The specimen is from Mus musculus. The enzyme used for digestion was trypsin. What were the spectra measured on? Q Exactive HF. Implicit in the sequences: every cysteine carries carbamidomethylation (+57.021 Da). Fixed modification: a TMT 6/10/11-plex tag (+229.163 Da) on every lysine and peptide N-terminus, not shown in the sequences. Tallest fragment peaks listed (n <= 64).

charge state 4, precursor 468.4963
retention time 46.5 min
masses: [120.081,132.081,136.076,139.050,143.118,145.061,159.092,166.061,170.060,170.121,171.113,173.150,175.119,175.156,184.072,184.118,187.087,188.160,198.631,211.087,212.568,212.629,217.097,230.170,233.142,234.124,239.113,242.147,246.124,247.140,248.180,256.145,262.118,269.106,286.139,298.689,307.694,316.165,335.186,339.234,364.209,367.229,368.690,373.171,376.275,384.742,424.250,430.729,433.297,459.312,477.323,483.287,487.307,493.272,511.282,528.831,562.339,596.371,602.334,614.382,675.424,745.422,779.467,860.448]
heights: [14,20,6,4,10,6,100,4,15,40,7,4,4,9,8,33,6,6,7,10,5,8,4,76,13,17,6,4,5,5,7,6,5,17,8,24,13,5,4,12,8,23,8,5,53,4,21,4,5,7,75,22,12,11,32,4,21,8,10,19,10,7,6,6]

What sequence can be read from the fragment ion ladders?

The precursor, m/z 468.4963 with charge state 4+, has neutral mass 1869.956 Da.

y ions, from the C-terminus, starting at water plus a proton (19.018):
y1 376.275: +357.257 = K(+229.16)
y2 477.323: +101.048 = T
y3 614.382: +137.059 = H
y4 745.422: +131.040 = M
y5 860.448: +115.026 = D
MH+ minus the last y ion: 1010.52 = residues not identified by this step

We read the b series from the N-terminus, starting from a proton (1.007):
b1 367.229: +366.222 = H with the terminal +229.16
b2 424.250: +57.021 = G
b3 511.282: +87.032 = S

From b 511.282, y 860.448 and the neutral mass: 500.24 = residues not identified by this step

Partial sequence: HGS[500.24]DMHTK.

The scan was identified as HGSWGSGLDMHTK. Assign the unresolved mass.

- WGSGL: calculated 500.238, observed 500.24
Total: 1869.956 Da calculated, 1869.956 Da from the precursor.

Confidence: 99%
Fragment matches:
- immonium W, 159.092
- intact tag, 230.170
- y2, 477.323
- y1, 376.275
- b1++, 184.118
- b3, 511.282
- y3-H2O++, 298.689
- b1, 367.229
- a3, 483.287
- b2, 424.250
- y3, 614.382
- int. MH, 269.106
- y3++, 307.694
- a1, 339.234
- b3-H2O, 493.272
- int. GL-CO, 143.118
- int. GLD, 286.139
- y3-H2O, 596.371
- b2++, 212.629
- y4-H2O++, 364.209
- b5-H2O++, 368.690
- y4, 745.422
- y2-H2O, 459.312
- int. GL, 171.113
- b3++, 256.145
- int. GS, 145.061
- int. HT, 239.113
- y5, 860.448
- b3-H2O++, 247.140
- int. SGLD, 373.171
- y5++, 430.729